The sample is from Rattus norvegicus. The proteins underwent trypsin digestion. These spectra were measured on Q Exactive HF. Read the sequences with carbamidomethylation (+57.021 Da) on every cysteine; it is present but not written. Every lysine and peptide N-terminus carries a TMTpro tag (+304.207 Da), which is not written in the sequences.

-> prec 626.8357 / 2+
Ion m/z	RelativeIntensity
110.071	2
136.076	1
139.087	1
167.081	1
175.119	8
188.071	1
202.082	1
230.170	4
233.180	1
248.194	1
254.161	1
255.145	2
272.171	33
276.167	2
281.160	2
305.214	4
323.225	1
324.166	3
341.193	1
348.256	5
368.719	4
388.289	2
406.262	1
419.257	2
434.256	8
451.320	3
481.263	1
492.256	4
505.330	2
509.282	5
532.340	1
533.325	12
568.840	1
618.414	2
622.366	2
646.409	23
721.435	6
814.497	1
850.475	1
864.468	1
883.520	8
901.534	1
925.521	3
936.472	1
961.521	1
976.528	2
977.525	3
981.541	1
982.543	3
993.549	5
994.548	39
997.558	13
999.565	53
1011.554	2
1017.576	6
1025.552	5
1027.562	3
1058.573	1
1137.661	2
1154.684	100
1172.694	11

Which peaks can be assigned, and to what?
y1	175.119
y2	272.171
b1	434.256
b2	533.325
b3	646.409
b5	814.497
y2-H2O	254.161
y2-NH3	255.145
y3-H3PO4	341.193
y5-H3PO4	509.282
y6-H3PO4	622.366
y7-H3PO4	721.435
b6-H3PO4	883.520
a1	406.262
a2	505.330
a3	618.414
tag ion	305.214

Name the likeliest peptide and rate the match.
EVLPAS[Phospho]PR
Conf.: almost certain, 99%

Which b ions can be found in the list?
b1, b2, b3 and b5.

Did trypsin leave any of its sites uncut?
It has none.

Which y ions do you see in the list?
y1 and y2.